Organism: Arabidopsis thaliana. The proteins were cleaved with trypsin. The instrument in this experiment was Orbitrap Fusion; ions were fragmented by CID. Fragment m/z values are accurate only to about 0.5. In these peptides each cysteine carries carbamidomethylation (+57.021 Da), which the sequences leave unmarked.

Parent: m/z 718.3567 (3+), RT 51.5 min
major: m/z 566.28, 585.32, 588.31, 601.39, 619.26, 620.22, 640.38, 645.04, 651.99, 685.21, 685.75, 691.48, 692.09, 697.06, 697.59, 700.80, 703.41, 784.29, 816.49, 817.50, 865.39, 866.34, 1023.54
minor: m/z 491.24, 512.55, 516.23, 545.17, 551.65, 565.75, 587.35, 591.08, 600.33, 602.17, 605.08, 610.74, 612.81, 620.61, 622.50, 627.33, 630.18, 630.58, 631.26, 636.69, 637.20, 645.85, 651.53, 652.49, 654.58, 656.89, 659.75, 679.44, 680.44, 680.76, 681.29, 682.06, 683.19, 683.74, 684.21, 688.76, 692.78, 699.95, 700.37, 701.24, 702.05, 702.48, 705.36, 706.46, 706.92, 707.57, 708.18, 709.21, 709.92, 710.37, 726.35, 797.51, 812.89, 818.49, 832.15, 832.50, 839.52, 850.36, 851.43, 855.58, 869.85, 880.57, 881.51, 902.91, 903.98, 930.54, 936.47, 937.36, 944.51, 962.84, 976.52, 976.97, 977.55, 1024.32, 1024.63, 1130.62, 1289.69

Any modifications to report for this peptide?
No, nothing to report.

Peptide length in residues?
Residue count: 19.

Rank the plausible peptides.
TKNFPEAENVSAYDGLELR [secure, 99%]

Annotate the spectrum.
y11(2+) 619.26; y9 1023.54; b12(2+) 645.04; y7 865.39; b5 588.31; y7 13C 866.34; b10(2+) 565.75; y5 587.35; y6 702.48; y15(2+) 832.15; y8 936.47; b4 491.24; b10 1130.62; b13(2+) 726.35; b9(2+) 516.23

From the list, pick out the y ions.
y5, y6, y7, y8, y9, y11 and y15.

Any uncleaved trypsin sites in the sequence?
After K2; 1 in total.